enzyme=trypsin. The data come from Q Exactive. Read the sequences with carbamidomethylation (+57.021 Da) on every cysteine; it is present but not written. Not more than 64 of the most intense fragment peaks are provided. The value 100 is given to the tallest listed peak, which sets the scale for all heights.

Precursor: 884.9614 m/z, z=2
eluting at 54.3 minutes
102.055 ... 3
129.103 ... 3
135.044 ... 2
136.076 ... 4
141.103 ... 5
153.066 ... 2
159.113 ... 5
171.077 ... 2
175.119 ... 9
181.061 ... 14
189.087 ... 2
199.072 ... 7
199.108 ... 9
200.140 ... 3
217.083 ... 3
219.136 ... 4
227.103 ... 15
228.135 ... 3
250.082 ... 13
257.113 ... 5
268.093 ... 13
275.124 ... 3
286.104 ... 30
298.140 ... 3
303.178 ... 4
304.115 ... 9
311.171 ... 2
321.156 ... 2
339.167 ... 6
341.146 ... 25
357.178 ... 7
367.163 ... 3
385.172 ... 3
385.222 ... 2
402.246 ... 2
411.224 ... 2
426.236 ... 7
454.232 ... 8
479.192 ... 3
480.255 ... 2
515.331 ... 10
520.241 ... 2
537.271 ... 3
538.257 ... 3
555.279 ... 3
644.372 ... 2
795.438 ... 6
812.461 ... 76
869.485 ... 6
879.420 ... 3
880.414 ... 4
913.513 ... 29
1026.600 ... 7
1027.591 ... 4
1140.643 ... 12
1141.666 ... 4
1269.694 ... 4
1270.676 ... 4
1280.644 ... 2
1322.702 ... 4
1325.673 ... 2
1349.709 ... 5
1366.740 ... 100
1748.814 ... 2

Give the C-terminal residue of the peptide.
R (arginine).

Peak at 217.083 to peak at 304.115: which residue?
Measured gap 87.032 versus residue mass 87.032: a match to serine (S).

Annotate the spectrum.
* 175.119 = y1 +R
* 402.246 = y3 +NL
* 515.331 = y4 +L
* 644.372 = y5 +E
* 812.461 = y7 +PA
* 913.513 = y8 +T
* 1026.600 = y9 +L
* 1140.643 = y10 +N
* 1269.694 = y11 +E
* 1366.740 = y12 +P
* 217.083 = b2 +ES
* 304.115 = b3 +S
* 385.222 = y3-17
* 795.438 = y7-17
* 1349.709 = y12-17
* 199.072 = b2-18
* 286.104 = b3-18
* 385.172 = b4-18
* 102.055 = a1
* 189.087 = a2
* 199.108 = internal-TP
* 200.140 = internal-NL-28
* 227.103 = internal-PE
* 228.135 = internal-NL
* 298.140 = internal-PAE
* 339.167 = internal-ENL-18
* 341.146 = internal-PEN
* 357.178 = internal-ENL
* 411.224 = internal-PAEL
* 426.236 = internal-NLTP
* 454.232 = internal-PENL
* 555.279 = internal-PENLT

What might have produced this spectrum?
1. ESSVPENLTPAELNLR [firm, 99%]

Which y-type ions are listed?
y1, y3, y4, y5, y7, y8, y9, y10, y11 and y12.

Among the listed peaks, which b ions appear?
b2 and b3.

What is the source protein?
Uncharacterized protein (TPHV1_510029, A0A0B7GZA2, Treponema phagedenis), residues 26 to 41.

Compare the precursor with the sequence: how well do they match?
Calculated m/z: 884.9574; error: +4.5 ppm.